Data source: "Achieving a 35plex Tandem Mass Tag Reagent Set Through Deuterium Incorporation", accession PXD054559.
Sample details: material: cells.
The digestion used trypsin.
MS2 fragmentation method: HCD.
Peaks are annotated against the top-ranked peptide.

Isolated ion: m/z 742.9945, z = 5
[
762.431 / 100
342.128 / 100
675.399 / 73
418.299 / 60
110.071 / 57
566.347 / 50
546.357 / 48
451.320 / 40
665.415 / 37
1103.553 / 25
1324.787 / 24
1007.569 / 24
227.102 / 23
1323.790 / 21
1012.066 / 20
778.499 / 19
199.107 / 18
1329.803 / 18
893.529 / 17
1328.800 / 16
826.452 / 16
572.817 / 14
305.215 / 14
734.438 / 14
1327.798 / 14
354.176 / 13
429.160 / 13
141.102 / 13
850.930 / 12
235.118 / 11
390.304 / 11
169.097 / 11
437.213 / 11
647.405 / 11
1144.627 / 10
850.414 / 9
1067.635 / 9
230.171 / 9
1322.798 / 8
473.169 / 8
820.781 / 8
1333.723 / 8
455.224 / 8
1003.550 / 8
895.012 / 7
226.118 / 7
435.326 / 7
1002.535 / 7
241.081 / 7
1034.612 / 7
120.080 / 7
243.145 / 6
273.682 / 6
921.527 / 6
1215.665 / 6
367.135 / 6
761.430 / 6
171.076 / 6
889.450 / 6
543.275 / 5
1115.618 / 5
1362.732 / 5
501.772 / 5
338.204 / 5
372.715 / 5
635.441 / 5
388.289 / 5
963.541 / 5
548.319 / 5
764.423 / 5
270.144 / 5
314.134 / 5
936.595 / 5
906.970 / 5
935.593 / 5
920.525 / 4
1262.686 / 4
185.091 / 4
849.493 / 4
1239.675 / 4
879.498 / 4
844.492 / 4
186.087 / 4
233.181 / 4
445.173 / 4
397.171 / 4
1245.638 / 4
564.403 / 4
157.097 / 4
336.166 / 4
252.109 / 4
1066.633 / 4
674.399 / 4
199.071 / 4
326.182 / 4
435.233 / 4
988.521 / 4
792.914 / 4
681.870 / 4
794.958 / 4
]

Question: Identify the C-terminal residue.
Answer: Lysine, i.e. K.

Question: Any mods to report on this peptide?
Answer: Yes, list a TMTpro tag on the N-terminus and a TMTpro tag on K28.

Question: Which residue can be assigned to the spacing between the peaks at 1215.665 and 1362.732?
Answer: Peak-to-peak difference 147.067; matches phenylalanine (F), residue mass 147.068.

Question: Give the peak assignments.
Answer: y1+ at 451.32; y2+ at 566.35; y3+ at 665.42; y4+ at 778.50; y5+ at 893.53; y6+ at 1007.57; y7+ at 1144.63; y7++ at 572.82; y8+ at 1215.67; y9+ at 1362.73; y9++ at 681.87; y11++ at 794.96; y12++ at 844.49; y13++ at 895.01; y14++ at 963.54; y15++ at 1012.07; y20+++ at 826.45; b1+ at 418.30; b2+ at 546.36; b3+ at 675.40; b4+ at 762.43; b6+ at 988.52; b7+ at 1103.55; y15-NH3++ at 1003.55; a1+ at 390.30; a3+ at 647.41; a4+ at 734.44; internal PA-CO at 141.10; internal SP-CO at 157.10; internal PA at 169.10; internal SP at 185.09; internal GQ at 186.09; internal TP at 199.11; internal PAG at 226.12; internal PE at 227.10; internal PH at 235.12; internal HN at 252.11; internal ESP at 314.13; internal TPH at 336.17; internal PED at 342.13; internal PAGQ at 354.18; internal HND at 367.14; internal SPED at 429.16; internal PHTV at 435.23; internal TPHT at 437.21; internal PAGQT at 455.22; internal PEDM at 473.17; internal PHTVI at 548.32; H immonium at 110.07; F immonium at 120.08; cleaved tag at 305.22

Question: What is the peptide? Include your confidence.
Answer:
1. [TMTpro]-LQESPEDMPAGQTPHTVILFAHNDLVDK[TMTpro] - 0.99